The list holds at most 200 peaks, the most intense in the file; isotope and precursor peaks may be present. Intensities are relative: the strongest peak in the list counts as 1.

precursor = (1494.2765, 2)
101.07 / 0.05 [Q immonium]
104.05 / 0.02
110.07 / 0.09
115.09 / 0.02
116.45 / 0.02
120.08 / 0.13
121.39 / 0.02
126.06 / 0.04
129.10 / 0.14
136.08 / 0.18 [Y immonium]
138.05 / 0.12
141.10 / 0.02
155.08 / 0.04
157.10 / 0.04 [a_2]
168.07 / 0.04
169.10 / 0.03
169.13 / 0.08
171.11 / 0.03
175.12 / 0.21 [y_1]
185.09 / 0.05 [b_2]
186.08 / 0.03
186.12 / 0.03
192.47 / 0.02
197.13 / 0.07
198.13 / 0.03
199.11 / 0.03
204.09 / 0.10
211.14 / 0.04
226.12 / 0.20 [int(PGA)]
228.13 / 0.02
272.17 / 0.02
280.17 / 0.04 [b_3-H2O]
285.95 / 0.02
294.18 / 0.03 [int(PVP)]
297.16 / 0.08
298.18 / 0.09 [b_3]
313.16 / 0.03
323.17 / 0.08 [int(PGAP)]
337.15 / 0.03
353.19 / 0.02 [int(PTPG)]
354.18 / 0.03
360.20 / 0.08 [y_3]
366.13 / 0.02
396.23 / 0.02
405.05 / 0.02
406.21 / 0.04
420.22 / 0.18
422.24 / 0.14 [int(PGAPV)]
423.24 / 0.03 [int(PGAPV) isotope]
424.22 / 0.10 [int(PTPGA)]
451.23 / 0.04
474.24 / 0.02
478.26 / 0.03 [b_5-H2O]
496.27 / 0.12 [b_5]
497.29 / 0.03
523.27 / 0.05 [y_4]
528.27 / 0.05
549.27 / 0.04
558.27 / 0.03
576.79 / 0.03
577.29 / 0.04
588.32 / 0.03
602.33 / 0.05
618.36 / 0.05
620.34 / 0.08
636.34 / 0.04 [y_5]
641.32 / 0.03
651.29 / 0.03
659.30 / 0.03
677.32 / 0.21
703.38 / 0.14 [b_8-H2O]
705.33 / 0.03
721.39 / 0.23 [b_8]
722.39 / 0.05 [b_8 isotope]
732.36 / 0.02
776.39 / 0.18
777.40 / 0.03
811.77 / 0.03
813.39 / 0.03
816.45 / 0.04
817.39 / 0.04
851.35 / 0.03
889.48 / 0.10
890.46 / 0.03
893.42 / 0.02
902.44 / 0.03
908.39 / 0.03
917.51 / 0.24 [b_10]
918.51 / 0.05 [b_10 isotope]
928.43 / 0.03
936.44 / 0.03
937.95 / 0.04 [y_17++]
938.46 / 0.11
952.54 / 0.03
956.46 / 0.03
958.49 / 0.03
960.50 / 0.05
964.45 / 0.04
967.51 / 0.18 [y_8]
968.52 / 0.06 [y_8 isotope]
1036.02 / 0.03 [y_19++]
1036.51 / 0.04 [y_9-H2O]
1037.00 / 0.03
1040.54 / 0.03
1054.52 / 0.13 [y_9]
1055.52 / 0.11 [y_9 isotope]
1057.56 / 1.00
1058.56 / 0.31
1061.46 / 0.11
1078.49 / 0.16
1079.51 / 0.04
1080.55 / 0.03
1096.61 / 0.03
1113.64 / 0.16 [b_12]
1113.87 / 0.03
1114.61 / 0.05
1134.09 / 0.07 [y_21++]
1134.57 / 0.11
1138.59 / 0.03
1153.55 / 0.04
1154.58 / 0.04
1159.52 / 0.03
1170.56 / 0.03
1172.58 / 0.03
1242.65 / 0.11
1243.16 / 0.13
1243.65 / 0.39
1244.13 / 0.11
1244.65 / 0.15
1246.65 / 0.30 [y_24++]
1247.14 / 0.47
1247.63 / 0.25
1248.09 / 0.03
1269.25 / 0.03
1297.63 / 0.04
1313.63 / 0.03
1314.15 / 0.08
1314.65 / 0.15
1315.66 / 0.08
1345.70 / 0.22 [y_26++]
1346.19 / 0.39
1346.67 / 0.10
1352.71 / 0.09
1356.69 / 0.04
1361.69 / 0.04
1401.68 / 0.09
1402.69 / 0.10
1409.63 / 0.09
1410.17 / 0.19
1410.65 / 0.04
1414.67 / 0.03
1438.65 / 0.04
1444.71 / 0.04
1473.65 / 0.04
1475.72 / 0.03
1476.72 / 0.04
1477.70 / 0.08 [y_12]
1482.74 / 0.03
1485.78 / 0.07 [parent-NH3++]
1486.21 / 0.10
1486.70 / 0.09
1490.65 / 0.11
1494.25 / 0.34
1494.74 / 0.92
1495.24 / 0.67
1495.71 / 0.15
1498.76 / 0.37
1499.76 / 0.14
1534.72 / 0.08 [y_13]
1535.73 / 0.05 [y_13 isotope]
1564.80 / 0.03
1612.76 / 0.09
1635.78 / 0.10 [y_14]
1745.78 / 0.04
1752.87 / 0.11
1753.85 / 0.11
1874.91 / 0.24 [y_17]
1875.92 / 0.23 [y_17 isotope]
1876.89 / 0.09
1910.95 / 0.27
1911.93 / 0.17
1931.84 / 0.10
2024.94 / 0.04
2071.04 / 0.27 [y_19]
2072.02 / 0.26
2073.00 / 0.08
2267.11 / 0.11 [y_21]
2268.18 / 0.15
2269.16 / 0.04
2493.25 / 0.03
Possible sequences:
#1 SPLPTPGAPVPVPAATGPYYSPYALYGQR | very strong
Mods: none; Monoisotopic mass: 2986.5229 Da; Error: +5.2 ppm; Matched intensity: 26%; Bond coverage: 15 of 28; Observed mass: 2986.538 Da; Residues whose order the peaks leave open: S1-P2, P4-T5, P6-A8, P9-V10, P11-V12, P13-A15, P18-Y20, P22-A24, G27-Q28

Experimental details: Sample origin: Homo sapiens. Cleaved with trypsin. Fragmentation = HCD.